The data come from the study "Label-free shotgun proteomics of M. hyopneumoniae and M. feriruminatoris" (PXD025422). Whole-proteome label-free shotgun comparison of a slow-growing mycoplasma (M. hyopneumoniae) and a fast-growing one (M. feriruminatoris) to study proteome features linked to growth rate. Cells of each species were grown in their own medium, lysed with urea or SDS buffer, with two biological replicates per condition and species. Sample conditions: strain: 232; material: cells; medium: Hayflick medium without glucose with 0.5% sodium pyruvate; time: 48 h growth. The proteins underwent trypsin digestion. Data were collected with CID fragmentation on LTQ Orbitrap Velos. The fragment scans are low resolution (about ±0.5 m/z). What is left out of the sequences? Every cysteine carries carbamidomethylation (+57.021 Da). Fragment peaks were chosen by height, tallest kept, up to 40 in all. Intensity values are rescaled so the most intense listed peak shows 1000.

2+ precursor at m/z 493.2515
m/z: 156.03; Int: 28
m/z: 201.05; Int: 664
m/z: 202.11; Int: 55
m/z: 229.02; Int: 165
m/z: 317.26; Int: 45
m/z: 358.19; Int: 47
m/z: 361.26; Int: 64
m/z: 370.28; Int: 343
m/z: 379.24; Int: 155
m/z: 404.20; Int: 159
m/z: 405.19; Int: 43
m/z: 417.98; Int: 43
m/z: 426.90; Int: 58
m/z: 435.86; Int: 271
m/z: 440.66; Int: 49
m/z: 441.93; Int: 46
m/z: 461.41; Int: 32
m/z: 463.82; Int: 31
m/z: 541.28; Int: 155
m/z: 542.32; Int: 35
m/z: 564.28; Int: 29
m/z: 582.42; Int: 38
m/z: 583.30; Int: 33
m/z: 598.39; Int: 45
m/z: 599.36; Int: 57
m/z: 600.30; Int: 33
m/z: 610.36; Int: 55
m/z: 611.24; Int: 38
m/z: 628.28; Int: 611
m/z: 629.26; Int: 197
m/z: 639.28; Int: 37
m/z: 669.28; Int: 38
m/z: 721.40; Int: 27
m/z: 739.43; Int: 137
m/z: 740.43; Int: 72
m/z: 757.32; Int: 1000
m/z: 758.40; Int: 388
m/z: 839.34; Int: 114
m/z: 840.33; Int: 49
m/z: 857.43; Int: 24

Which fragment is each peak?
y7 757.32, a2 201.05, y6 628.28, y7 13C 758.40, y7-H2O++ 370.28, y8++ 435.86, y6 13C 629.26, b2 229.02, y4 404.20, y7++ 379.24, y5 541.28, y7-H2O 739.43, b8 839.34, y7-H2O 13C 740.43, y6-H2O 610.36, b8 13C 840.33, b3 358.19, y3 317.26, y4 13C 405.19, b6 669.28, y5 13C 542.32, b5-H2O 564.28

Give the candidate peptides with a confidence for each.
DIESHSGLK, firm

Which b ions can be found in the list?
b2, b3, b6 and b8.

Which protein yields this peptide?
DNA-directed RNA polymerase subunit alpha (rpoA, Q601I9, Mesomycoplasma hyopneumoniae), residues 117 to 125.

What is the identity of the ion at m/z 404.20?
For m/z 404.20, the assignment is y4: the last 4 residues (SGLK), charge 1+.